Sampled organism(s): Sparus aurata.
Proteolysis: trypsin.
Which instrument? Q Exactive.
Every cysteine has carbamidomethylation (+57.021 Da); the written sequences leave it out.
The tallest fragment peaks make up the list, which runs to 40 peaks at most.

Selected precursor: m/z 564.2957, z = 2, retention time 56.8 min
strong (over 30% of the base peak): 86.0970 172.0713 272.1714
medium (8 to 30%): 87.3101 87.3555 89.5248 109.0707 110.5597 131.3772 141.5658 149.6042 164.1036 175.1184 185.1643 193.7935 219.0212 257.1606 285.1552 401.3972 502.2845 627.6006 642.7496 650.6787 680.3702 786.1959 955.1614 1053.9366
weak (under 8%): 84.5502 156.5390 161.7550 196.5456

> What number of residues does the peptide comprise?
Length: 10 residues.

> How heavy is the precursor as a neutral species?
With 1.00728 as the proton mass, (m/z − 1.00728) × 2 = 1126.577 Da.

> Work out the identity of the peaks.
272.1714 = y2; 86.0970 = Imm-L/I; 172.0713 = b2; 680.3702 = y6; 285.1552 = b3; 175.1184 = y1; 257.1606 = a3

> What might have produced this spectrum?
GNIYPVPDPR
Confidence: 99%